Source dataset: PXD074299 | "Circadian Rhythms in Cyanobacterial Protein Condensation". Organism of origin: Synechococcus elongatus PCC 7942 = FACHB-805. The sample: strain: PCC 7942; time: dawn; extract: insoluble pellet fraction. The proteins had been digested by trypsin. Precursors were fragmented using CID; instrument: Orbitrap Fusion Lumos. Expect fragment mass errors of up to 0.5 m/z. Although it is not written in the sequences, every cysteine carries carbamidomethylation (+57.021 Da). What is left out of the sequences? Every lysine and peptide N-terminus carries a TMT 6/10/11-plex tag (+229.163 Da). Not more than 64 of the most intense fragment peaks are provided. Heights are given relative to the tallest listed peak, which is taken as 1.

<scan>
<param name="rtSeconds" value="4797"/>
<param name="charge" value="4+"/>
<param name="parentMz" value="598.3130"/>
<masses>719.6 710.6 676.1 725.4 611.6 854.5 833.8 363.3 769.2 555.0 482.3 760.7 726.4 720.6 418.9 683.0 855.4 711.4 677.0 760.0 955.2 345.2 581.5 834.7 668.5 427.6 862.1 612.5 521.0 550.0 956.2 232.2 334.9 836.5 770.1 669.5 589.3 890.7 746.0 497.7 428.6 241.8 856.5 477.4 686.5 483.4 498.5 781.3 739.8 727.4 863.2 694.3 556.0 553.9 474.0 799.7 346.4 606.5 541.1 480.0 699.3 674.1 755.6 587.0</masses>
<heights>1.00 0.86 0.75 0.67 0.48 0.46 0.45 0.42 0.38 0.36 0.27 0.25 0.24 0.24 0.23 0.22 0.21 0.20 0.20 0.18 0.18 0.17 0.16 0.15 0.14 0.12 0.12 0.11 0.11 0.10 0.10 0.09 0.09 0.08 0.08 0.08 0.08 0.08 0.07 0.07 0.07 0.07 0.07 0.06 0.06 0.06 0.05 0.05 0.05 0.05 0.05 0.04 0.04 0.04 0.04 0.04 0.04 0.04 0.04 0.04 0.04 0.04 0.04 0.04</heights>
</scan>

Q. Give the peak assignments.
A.
ion	m/z
y2	232.2
y4^2	241.8
y6^2	334.9
y3 or b1	345.2
y7^2	363.3
y9^2	477.4
y4	482.3
y10^2	521.0
b7^2	555.0
b3-NH3	581.5
b8^2 or y5	611.6
y6	668.5
y6+i	669.5
b9^2	676.1
y18^3 or b16^3	683.0
b10-H2O^2	710.6
b10^2	719.6
y7	725.4
y7+i	726.4
b11-H2O^2	760.0
b11^2	769.2
b12^2	833.8
y8-H2O	836.5
y8	854.5
y8+i	855.4
b13^2	862.1
b14^2	890.7
b15^2	955.2

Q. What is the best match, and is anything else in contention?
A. DRPYSFLLESVEGGEHLGR
Match probability: 99%
Could also be: -

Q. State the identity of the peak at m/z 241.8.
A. The signal at m/z 241.8 corresponds to y4^2, namely the last 4 residues (HLGR), charge 2+.

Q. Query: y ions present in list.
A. y2, y4, y6, y7, y8, y9 and y10.